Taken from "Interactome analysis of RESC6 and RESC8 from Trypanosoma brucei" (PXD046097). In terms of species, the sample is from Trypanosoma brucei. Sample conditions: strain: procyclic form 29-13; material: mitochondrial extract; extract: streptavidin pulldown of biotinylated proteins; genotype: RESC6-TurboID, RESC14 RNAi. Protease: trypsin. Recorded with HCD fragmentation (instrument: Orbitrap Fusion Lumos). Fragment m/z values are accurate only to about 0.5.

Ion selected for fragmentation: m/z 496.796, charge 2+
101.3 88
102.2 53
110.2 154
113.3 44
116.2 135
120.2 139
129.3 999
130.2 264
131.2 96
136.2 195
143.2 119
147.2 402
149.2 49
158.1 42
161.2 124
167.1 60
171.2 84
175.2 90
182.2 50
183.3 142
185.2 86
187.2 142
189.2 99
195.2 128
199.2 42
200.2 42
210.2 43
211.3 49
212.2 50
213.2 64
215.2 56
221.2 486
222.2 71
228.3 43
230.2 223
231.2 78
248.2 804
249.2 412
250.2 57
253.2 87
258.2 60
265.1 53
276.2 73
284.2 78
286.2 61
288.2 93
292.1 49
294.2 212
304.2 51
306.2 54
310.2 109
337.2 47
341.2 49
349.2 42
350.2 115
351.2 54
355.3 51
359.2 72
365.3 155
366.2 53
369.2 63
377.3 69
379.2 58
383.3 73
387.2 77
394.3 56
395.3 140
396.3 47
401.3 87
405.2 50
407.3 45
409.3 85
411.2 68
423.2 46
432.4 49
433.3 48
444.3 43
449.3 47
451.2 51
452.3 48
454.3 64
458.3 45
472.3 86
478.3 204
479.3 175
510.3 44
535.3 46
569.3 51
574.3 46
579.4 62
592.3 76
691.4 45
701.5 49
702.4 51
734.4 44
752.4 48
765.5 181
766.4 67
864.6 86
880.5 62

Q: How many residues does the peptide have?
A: The peptide has 9 residues.

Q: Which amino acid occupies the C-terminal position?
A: K (lysine).

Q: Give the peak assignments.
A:
mz,ion
147.2,y1
294.2,y2
365.3,y3
478.3,y4
579.4,y5
765.5,y7
864.6,y8
228.3,b2
129.3,y1-H2O
276.2,y2-H2O
210.2,b2-H2O
211.3,b2-NH3
101.3,a1
200.2,a2
120.2,immonium F
366.2,y3 isotope
766.4,y7 isotope

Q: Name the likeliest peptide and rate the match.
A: KVADTIAFK
Match probability: 99%
Close rivals: nothing close

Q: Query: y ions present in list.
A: y1, y2, y3, y4, y5, y7 and y8.